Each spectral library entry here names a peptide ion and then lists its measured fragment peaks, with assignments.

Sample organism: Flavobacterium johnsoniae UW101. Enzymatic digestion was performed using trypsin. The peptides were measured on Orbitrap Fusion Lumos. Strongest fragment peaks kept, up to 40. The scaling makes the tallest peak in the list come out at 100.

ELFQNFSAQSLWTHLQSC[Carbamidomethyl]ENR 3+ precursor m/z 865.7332
159.091:14.7 (imm(W))
165.101:23.1
175.118:27.2 (y1)
213.488:15.7
215.138:72.7 (a2)
234.123:25.2 (NF-CO internal)
243.108:20.5 (QN internal)
243.132:23.6 (b2)
262.116:23.4 (NF internal)
276.132:44.5 (FQ internal)
289.160:34.9 (y2)
299.826:16.5
374.458:18.4
424.263:16.2
443.186:16.3
522.738:18.6
606.250:27.2
665.260:29.0 (y5)
750.328:22.4
776.297:18.2 (y6-NH3)
793.321:48.3 (y6)
821.375:23.4 (y13-NH3^2)
906.405:60.1 (y7)
909.410:18.6
1043.462:94.0 (y8)
1045.464:28.2
1144.509:100.0 (y9)
1330.588:75.7 (y10)
1530.691:19.7 (y12)
1531.703:28.2 (y12+i)
1770.850:21.2
1999.570:22.2
Estimated probability: 0.99

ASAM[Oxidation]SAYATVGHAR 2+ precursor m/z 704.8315
138.054:12.9
149.112:11.4
149.128:31.3
149.136:14.3
149.144:6.9
175.118:18.0 (y1)
195.087:8.3 (GH internal)
212.102:40.5 (b3-H2O)
219.079:14.1 (AM[Oxidation] internal)
230.112:7.8 (b3)
235.074:9.1 (M[Oxidation]S internal)
246.155:12.2 (y2)
288.099:14.3 (SAM[Oxidation]-H2O internal)
306.111:19.4 (SAM[Oxidation] internal)
352.161:7.0
357.871:8.3
359.137:10.3 (b4-H2O)
366.186:9.2 (y3-NH3)
370.169:6.6
377.148:16.7 (b4)
440.235:35.3 (y4)
446.168:8.6 (b5-H2O)
451.858:14.0
464.180:6.6 (b5)
539.303:20.6 (y5)
590.280:7.3 (y11^2)
593.799:6.5 (y12-CH4SO^2)
625.800:8.0 (y12^2)
626.301:8.4 (y12^2+i)
640.350:41.3 (y6)
672.834:13.9 (parent-CH4SO^2)
696.330:9.5
711.386:83.9 (y7)
769.317:6.2 (b8)
874.449:100.0 (y8)
945.485:41.1 (y9)
1014.506:7.4 (y10-H2O)
1032.518:82.0 (y10)
1115.551:7.0 (y11-CH4SO)
1179.551:8.0 (y11)
Estimated probability: 0.99

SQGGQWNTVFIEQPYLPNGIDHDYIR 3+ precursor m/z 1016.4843
175.117:8.8 (y1)
181.060:5.6
200.138:14.4
216.096:15.3 (b2)
228.133:23.9
233.127:18.9 (PY-CO internal)
233.164:6.6 (FI-CO internal)
240.096:11.3
243.108:7.7 (QGG internal)
249.158:6.4
261.121:19.4 (PY internal)
261.158:8.3 (FI internal)
269.122:6.0 (PNG internal)
319.195:7.5
342.175:14.0
402.174:5.0 (WNT internal)
451.263:26.2 (y3)
505.238:9.6
566.291:5.5 (y4)
600.292:8.7 (y10^2)
600.792:9.4 (y10^2+i)
644.273:5.5 (b6)
686.321:5.1 (y5-NH3)
703.347:53.5 (y5)
818.371:16.2 (y6)
842.413:4.9 (y14-NH3^2)
988.477:9.3 (y8)
1092.585:8.0
1102.523:7.8 (y9)
1162.610:10.2
1181.560:7.5 (y10-H2O)
1182.549:8.3 (y10-NH3)
1199.570:100.0 (y10)
1312.651:6.7 (y11)
1313.652:8.3 (y11+i)
1476.712:7.5
1572.764:23.6
1573.767:27.7
1829.892:6.0 (y15)
1830.870:5.8 (b16-H2O)
Estimated probability: 0.99

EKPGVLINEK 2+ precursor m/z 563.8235
129.101:70.7 (y1-H2O)
130.085:1.6 (y1-NH3)
139.086:1.3
147.112:4.0 (y1)
155.081:5.8 (PG internal)
195.112:1.8
222.123:13.0
223.107:1.2
226.154:1.9 (KP internal)
240.133:54.4 (b2-H2O)
241.117:1.5 (b2-NH3)
244.092:1.6 (NE internal)
254.149:12.1 (PGV internal)
258.144:4.5 (b2)
270.180:1.2 (GVL internal)
276.154:2.5 (y2)
339.237:3.7
341.217:1.3 (LIN internal)
367.232:14.0 (PGVL internal)
373.170:3.6 (y3-NH3)
390.197:13.4 (y3)
435.256:30.0 (y8^2)
452.321:2.4
480.316:6.6 (PGVLI internal)
493.274:1.2 (b5-H2O)
499.303:3.5 (y9^2)
503.280:11.5 (y4)
554.819:3.9 (parent-H2O^2)
577.331:2.9
594.358:3.5 (PGVLIN internal)
616.363:13.9 (y5)
695.403:1.0
706.375:1.4
715.430:5.6 (y6)
723.399:6.2
741.409:2.7
772.452:20.1 (y7)
851.493:3.9 (b8)
852.481:6.2 (y8-NH3)
869.503:100.0 (y8)
Estimated probability: 0.99